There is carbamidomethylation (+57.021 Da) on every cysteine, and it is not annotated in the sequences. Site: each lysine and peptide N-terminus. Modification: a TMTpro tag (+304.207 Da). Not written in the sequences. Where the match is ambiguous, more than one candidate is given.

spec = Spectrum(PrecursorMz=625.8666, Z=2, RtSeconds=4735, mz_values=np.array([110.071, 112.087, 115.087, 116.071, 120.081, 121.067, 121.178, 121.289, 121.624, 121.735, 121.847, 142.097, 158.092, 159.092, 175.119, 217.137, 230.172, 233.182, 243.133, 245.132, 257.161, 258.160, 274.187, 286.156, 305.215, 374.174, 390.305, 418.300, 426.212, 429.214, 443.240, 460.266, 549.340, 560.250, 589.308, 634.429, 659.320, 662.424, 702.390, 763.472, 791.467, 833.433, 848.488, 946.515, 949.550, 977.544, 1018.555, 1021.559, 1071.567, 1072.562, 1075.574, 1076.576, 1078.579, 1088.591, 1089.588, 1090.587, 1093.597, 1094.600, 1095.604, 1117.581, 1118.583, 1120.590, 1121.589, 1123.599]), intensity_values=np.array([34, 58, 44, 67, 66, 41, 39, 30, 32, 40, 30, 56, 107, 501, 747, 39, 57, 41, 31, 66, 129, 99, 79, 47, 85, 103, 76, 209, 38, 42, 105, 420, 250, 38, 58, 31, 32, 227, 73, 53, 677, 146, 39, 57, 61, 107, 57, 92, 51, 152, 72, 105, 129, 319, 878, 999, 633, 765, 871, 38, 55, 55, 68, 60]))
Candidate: LMLEWVR
Conf.: 99%
Alternatives: none in contention
Modifications: only the fixed ones | Molecular formula: C52[13C]7H96N12[15N]2O13S | Intensity explained: 41% | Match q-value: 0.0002 | Taxon: Homo sapiens | Residues whose order the peaks leave open: none
Annotation: {"immonium R-NH3": 112.087, "y(1)-NH3": 158.092, "immonium W": 159.092, "y(1)": 175.119, "y(2)-NH3": 257.161, "y(2)": 274.187, "y(4)-H2O++": 286.156, "whole tag": 305.215, "int MLE": 374.174, "a(1)": 390.305, "b(1)": 418.300, "int LEW": 429.214, "y(3)-NH3": 443.240, "y(3)": 460.266, "b(2)": 549.340, "int MLEW": 560.250, "y(4)": 589.308, "a(3)": 634.429, "b(3)": 662.424, "y(5)": 702.390, "a(4)": 763.472, "b(4)": 791.467, "y(6)": 833.433, "a(5)": 949.550, "b(5)": 977.544}

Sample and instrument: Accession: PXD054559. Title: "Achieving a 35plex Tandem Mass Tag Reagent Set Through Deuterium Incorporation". The sample was prepared from Homo sapiens. Proteins were proteolysed with trypsin. Fragmentation | HCD.